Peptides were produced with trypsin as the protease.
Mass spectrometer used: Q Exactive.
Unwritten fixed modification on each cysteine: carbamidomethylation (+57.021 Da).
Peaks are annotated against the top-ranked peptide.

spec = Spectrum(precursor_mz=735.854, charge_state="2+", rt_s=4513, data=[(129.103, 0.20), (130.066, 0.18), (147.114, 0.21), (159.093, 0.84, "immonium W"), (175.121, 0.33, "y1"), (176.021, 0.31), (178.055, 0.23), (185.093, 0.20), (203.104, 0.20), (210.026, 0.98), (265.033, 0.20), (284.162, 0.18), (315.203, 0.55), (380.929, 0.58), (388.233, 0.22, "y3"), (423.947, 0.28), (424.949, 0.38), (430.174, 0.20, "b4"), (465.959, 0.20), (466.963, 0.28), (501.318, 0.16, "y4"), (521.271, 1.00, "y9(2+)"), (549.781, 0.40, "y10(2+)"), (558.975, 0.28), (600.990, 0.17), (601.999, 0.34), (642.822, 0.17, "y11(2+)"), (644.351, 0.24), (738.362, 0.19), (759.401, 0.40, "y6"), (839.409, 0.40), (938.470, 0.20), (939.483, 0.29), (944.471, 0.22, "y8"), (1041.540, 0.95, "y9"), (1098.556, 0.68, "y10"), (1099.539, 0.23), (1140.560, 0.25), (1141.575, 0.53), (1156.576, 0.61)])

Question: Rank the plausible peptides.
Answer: {"GEWGPGQEEINVR": "95%"}

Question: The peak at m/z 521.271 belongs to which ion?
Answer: The signal at m/z 521.271 is annotated y9(2+): the last 9 residues (PGQEEINVR), charge 2+.

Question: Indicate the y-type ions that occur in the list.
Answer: y1, y3, y4, y6, y8, y9, y10 and y11.